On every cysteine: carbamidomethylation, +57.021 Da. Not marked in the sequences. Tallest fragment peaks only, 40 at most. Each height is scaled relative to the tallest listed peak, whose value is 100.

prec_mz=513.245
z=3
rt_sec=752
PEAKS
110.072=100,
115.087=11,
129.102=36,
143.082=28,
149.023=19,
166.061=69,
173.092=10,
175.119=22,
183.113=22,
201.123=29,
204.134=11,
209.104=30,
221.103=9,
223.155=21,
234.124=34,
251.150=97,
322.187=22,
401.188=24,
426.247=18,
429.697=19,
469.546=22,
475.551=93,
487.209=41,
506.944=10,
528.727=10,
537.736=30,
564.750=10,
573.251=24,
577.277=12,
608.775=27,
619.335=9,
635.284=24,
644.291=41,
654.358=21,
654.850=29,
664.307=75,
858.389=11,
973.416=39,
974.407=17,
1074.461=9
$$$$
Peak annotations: {"110.072": "H immonium", "251.150": "b2", "475.551": "y13+++", "664.307": "y5", "644.291": "y12++", "487.209": "y8++", "973.416": "y8", "537.736": "y9++", "209.104": "int. HA", "143.082": "int. AA", "608.775": "y11++", "573.251": "y10++", "401.188": "y6++", "635.284": "y12-H2O++", "175.119": "y1", "322.187": "b3", "223.155": "a2", "429.697": "y7++", "577.277": "y4", "858.389": "y7", "115.087": "int. AA-CO", "173.092": "int. AT", "528.727": "y9-H2O++", "1074.461": "y9"}
Candidate sequences:
1. IHAAATN(deam)GHSECLR (very strong, 99%)
PTMs: deamidation on N7
Bond coverage: 11 of 13
Protein: Serine/threonine-protein phosphatase 6 regulatory ankyrin repeat subunit A (ANKRD28, O15084)
Position in protein: 621-634
Species: Homo sapiens
Precursor neutral mass: 1536.713 Da
Order not shown by the fragments: E11-L13

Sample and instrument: The sample was obtained from Homo sapiens. Conditions of this sample: run type: fraction series; strain: Hep3B; material: cells; health: hepatocellular carcinoma; method: Q Exactive, data-dependent LC-MS/MS; fraction: fraction 20. How were the ions fragmented? By HCD.